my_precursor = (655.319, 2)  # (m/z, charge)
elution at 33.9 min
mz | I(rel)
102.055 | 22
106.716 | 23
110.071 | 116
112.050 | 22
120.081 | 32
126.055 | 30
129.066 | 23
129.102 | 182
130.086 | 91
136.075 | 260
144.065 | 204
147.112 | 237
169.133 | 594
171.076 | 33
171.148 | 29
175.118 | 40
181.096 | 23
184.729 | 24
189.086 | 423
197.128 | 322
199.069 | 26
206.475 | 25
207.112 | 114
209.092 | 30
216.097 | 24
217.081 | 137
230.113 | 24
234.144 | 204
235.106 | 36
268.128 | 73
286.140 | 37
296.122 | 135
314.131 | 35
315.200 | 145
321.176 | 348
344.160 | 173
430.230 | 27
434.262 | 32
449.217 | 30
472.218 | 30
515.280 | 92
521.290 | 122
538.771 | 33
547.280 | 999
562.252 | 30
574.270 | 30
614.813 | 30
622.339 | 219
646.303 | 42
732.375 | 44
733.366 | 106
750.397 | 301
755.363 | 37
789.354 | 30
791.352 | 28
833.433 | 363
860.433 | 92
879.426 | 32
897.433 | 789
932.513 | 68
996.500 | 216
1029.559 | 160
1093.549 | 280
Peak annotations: 147.11 = y1 +K | 234.14 = y2 +S | 321.18 = y3 +S | 434.26 = y4 +I | 521.29 = y5 +S | 622.34 = y6 +T | 750.40 = y7 +Q | 897.43 = y8 +M[Oxidation] | 449.22 = y8^2 | 996.50 = y9 +V | 1093.55 = y10 +P | 547.28 = y10^2 | 217.08 = b2 +DT | 314.13 = b3 +P | 129.10 = y1-H2O | 130.09 = y1-NH3 | 733.37 = y7-NH3 | 833.43 = y8-CH4SO | 879.43 = y8-H2O | 1029.56 = y10-CH4SO | 515.28 = y10-CH4SO^2 | 538.77 = y10-NH3^2 | 199.07 = b2-H2O | 296.12 = b3-H2O | 189.09 = a2 | 286.14 = a3 | 169.13 = internal-PV-CO | 197.13 = internal-PV | 230.11 = internal-QT | 344.16 = internal-PVM[Oxidation] | 430.23 = internal-QTSI | 472.22 = internal-PVM[Oxidation]Q
Proposed peptide: DTPVM[Oxidation]QTSISSK (confident, 99%)
Formula: C53H92N14O22S | Calculated monoisotopic mass: 1308.6231 Da | Matched intensity: 79% | Bond coverage: 10 of 11 | Species: Vibrio cholerae | Neutral mass: 1308.623 Da

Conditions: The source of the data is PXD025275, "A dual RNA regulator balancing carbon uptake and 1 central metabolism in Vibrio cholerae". The biological material was derived from Vibrio cholerae O1 biovar El Tor str. N16961. Sample conditions: material: cell lysate immunoprecipitate; genotype: wild type with empty vector control; treatment: anti-FLAG pull-down; medium: LB; time: mid-log phase. Protein cleavage by trypsin. The spectra come from Q Exactive Plus, and fragmentation was by HCD.